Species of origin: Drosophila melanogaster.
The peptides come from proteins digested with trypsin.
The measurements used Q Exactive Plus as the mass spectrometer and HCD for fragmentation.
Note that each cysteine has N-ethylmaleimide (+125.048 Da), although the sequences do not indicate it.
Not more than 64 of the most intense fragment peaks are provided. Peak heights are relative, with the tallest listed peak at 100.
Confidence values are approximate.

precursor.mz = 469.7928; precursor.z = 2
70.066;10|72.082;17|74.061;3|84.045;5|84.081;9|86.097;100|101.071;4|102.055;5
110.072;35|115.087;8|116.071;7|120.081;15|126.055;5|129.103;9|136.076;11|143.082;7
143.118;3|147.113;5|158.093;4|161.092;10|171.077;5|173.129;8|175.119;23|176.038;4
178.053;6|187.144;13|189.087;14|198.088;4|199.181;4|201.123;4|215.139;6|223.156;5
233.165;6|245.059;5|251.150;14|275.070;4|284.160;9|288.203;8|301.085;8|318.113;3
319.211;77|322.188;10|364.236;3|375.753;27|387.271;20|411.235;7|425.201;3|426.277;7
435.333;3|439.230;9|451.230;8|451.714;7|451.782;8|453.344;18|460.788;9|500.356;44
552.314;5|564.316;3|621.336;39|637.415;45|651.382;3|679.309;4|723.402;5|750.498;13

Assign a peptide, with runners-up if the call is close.
TIVTHVLR
Assignment confidence: 0.90
Competing matches: -

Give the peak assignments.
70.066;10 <?>|72.082;17 <immonium V>|74.061;3 <a1>|84.045;5 <?>|84.081;9 <?>|86.097;100 <immonium L/I>|101.071;4 <?>|102.055;5 <?>
110.072;35 <immonium H>|115.087;8 <?>|116.071;7 <?>|120.081;15 <?>|126.055;5 <?>|129.103;9 <?>|136.076;11 <?>|143.082;7 <?>
143.118;3 <?>|147.113;5 <?>|158.093;4 <y1-NH3>|161.092;10 <?>|171.077;5 <?>|173.129;8 <?>|175.119;23 <y1>|176.038;4 <?>
178.053;6 <?>|187.144;13 <a2>|189.087;14 <?>|198.088;4 <?>|199.181;4 <?>|201.123;4 <?>|215.139;6 <b2>|223.156;5 <?>
233.165;6 <?>|245.059;5 <?>|251.150;14 <?>|275.070;4 <?>|284.160;9 <?>|288.203;8 <y2>|301.085;8 <?>|318.113;3 <?>
319.211;77 <?>|322.188;10 <?>|364.236;3 <?>|375.753;27 <?>|387.271;20 <y3>|411.235;7 <?>|425.201;3 <?>|426.277;7 <?>
435.333;3 <?>|439.230;9 <?>|451.230;8 <?>|451.714;7 <?>|451.782;8 <?>|453.344;18 <?>|460.788;9 <prec-H2O++>|500.356;44 <?>
552.314;5 <b5>|564.316;3 <?>|621.336;39 <?>|637.415;45 <?>|651.382;3 <b6>|679.309;4 <?>|723.402;5 <?>|750.498;13 <?>

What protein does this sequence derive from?
IP03705p (GABA-B-R1, Q9V3Q9), residues 451 to 458.

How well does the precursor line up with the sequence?
Calc. m/z 469.7927, error +0.2 ppm.